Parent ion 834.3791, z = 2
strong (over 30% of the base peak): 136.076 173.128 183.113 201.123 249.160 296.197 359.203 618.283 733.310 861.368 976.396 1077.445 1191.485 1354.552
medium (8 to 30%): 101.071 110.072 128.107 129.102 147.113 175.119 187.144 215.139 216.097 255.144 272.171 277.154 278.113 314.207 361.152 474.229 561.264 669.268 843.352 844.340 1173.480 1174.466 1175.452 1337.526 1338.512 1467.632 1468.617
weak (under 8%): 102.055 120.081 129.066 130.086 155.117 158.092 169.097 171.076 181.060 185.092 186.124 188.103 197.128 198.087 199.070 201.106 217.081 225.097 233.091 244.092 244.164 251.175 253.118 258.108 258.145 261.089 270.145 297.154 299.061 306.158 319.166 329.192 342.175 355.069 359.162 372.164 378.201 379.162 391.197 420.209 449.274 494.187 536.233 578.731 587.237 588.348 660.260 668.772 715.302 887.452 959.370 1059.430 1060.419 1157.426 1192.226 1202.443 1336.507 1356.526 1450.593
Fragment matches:
175.119: y1 +R
272.171: y2 +P
359.203: y3 +S
474.229: y4 +D
561.264: y5 +S
618.283: y6 +G
733.310: y7 +D
861.368: y8 +Q
976.396: y9 +D
1077.445: y10 +T
1191.485: y11 +N
1354.552: y12 +Y
1467.632: y13 +L
201.123: b2 +VT
314.207: b3 +L
158.092: y1-NH3
255.144: y2-NH3
342.175: y3-NH3
715.302: y7-H2O
843.352: y8-H2O
844.340: y8-NH3
959.370: y9-NH3
1059.430: y10-H2O
1060.419: y10-NH3
1173.480: y11-H2O
1174.466: y11-NH3
587.237: y11-H2O^2
1337.526: y12-NH3
668.772: y12-H2O^2
669.268: y12-NH3^2
183.113: b2-H2O
296.197: b3-H2O
173.128: a2
185.092: SP internal
187.144: TL-CO internal
188.103: NT-CO internal
197.128: TL-H2O internal
198.087: NT-H2O internal
199.070: TD-H2O internal
215.139: TL internal
216.097: NT internal
217.081: TD internal
244.092: DQ internal
249.160: LY-CO internal
277.154: LY internal
278.113: YN internal
361.152: YNT-H2O internal
378.201: TLY internal
379.162: YNT internal
391.197: LYN internal
494.187: YNTD internal
101.071: Imm-Q
136.076: Imm-Y
Putative IDs:
1. VTLYNTDQDGSDSPR, 0.99
Modified residues: none
Formula: C68H106N20O29
Mass error: +0.1 ppm
Bond coverage: 13 of 14
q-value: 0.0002
Neutral mass: 1666.744 Da
Residues whose order the peaks leave open: V1-T2

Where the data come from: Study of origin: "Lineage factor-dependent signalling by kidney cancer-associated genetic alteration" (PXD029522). Sample organism: Homo sapiens. Sample conditions: material: cells; health: clear cell renal cell carcinoma; treatment: anti-PAX8 pull-down. Protein digestion was performed with trypsin. MS2 spectra: HCD, acquired on Q Exactive.